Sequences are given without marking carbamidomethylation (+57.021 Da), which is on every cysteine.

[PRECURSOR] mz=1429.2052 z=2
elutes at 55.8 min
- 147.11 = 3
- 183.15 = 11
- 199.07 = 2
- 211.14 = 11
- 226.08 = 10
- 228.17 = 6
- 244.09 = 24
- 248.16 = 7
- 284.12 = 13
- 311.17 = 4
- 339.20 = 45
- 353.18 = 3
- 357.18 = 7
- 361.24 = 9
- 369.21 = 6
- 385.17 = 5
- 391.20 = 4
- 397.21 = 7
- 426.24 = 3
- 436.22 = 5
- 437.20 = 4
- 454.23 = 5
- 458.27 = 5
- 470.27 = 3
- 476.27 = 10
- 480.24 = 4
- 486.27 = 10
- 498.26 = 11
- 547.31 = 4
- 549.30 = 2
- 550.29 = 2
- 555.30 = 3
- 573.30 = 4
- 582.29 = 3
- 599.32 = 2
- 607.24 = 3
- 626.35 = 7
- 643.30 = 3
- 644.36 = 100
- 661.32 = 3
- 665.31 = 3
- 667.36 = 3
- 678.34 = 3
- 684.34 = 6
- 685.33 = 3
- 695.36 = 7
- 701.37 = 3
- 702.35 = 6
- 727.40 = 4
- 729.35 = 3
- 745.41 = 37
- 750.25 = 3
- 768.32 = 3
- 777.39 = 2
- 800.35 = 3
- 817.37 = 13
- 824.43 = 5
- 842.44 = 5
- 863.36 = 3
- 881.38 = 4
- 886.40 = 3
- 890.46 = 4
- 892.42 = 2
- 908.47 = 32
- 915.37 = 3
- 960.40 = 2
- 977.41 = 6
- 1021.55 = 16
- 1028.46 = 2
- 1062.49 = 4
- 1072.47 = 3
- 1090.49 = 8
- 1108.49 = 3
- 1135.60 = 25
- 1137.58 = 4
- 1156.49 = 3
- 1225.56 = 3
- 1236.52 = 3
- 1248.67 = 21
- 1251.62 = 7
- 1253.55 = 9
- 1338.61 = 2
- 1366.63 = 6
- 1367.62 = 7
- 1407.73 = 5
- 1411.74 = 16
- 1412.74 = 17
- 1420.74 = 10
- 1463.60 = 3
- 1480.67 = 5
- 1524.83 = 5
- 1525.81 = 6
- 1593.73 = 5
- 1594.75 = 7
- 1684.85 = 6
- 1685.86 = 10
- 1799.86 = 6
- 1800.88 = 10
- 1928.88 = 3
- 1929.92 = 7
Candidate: ENIPLQFSEDCLYLNIYTPADLTK - 99%
Modified residues: only the fixed ones | Theoretical neutral mass: 2856.3892 Da | Mass error: +2.3 ppm | Bonds covered: 20 of 23 | Protein: Carboxylesterase 1D (Ces1d, Q8VCT4) | Residues: 106-129 | Taxon: Mus musculus | Neutral mass: 2856.396 Da | Order not fixed by the main ion series: E1-N2, L5-Q6, S8-E9
Ion assignments: 147.11 is y1, 183.15 is int. IP-CO, 211.14 is int. IP, 226.08 is b2-H2O, 244.09 is b2, 248.16 is y2, 284.12 is int. PAD, 339.20 is int. PLQ, 357.18 is b3, 361.24 is y3, 385.17 is int. TPAD, 391.20 is int. YLN, 397.21 is int. PADL, 426.24 is a4, 436.22 is b4-H2O, 437.20 is b4-NH3, 454.23 is b4, 476.27 is y4, 486.27 is int. PLQF, 498.26 is int. PADLT, 547.31 is y5, 549.30 is b5-H2O, 550.29 is b5-NH3, 573.30 is int. PLQFS, 626.35 is y6-H2O, 644.36 is y6, 678.34 is b6-NH3, 695.36 is b6, 727.40 is y7-H2O, 745.41 is y7, 824.43 is b7-H2O, 842.44 is b7, 890.46 is y8-H2O, 908.47 is y8, 1021.55 is y9, 1135.60 is y10, 1248.67 is y11, 1411.74 is y12, 1412.74 is y12 isotope, 1524.83 is y13, 1684.85 is y14, 1685.86 is y14 isotope, 1799.86 is y15

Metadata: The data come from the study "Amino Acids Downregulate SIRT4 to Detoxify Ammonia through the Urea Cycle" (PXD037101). The sample was sourced from Mus musculus. Sample details: material: liver; extract: carbamyl-lysine peptide immunoenrichment. The enzyme used for digestion was trypsin. MS instrument: Orbitrap Fusion Lumos | fragmentation: HCD.